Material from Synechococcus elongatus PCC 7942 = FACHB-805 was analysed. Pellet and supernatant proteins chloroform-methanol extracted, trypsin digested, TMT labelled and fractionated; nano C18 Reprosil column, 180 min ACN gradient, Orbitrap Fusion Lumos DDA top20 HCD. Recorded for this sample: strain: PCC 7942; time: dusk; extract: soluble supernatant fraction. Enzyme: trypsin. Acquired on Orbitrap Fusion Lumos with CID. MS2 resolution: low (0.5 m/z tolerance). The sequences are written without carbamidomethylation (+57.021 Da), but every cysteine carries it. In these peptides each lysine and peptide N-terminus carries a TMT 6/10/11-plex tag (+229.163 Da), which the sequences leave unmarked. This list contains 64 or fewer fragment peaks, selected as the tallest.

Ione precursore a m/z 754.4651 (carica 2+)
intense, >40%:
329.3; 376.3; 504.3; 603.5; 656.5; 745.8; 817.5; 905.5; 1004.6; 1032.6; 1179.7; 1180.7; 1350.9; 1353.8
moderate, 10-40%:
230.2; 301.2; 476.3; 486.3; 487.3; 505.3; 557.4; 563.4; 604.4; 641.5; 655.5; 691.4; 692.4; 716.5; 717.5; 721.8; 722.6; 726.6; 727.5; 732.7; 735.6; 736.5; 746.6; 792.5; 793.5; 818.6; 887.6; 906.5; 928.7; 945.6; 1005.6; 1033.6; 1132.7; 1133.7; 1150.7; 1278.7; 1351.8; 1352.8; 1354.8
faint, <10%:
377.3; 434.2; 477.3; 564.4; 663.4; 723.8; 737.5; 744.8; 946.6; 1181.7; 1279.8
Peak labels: y1 +K 376.3, y2 +Q 504.3, y3 +V 603.5, y4 +L 716.5, y5 +T 817.5, y6 +Q 945.6, y7 +S 1032.6, y8 +F 1179.7, b1 +V 329.3, b2 +F 476.3, b3 +S 563.4, b4 +Q 691.4, b5 +T 792.5, b6 +L 905.5, b7 +V 1004.6, b8 +Q 1132.7, y2-H2O 486.3, y2-NH3 487.3, y6-NH3 928.7, b6-H2O 887.6, a1 301.2, a4 663.4, precursor-H2O++ 745.8, y1 13C 377.3, b2 13C 477.3, y2 13C 505.3, b3 13C 564.4, y3 13C 604.4, b4 13C 692.4, y4 13C 717.5, b5 13C 793.5, y5 13C 818.6, b6 13C 906.5, y6 13C 946.6, b7 13C 1005.6, y7 13C 1033.6, b8 13C 1133.7, y8 13C 1180.7
Peptide matches: {"VFSQTLVQK": "99%"}
Precursor error: -1.3 ppm; Cleavages seen: 8 of 8; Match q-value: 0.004; Measured neutral mass: 1506.916 Da; Cleavage: one end was not made by the enzyme; Residues the ladder does not order: none